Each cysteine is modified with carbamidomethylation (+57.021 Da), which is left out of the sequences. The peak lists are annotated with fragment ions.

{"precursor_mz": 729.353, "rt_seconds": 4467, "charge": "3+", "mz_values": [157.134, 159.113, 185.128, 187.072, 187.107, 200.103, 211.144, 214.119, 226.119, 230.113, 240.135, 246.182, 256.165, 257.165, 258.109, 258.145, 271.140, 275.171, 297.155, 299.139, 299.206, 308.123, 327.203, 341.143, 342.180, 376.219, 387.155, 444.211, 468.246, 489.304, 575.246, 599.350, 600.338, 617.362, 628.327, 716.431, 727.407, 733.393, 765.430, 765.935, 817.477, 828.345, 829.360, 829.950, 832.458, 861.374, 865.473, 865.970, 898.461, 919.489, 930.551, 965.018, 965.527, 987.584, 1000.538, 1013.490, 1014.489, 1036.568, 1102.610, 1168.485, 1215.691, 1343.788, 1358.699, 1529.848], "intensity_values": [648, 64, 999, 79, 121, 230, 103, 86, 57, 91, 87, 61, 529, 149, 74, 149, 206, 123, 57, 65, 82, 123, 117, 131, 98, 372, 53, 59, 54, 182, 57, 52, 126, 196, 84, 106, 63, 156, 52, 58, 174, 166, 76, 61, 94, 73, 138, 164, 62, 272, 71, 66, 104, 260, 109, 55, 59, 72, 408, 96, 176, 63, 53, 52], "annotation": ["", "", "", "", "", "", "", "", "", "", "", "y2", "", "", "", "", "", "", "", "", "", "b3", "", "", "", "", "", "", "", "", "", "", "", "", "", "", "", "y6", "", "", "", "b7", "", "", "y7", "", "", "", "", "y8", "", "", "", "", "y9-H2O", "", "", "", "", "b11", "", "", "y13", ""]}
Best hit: SGYYDKNPGADVSVEQMVVK (90%)
PTMs: none; Elemental formula: C95H148N24O33S; Theoretical neutral mass: 2185.0361 Da; Intensity explained: 12%; Cleavages seen: 7 of 19; From protein: sn-glycerol-3-phosphate-binding periplasmic protein UgpB (ugpB, Q1LLP2); Position in protein: 359-378; Species: Cupriavidus metallidurans

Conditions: Sample from Cupriavidus metallidurans CH34. The sample: medium: Tris-buffered mineral salt medium with sodium gluconate. Proteolysis was carried out with trypsin. Instrument and fragmentation method: Orbitrap Exploris 480, HCD.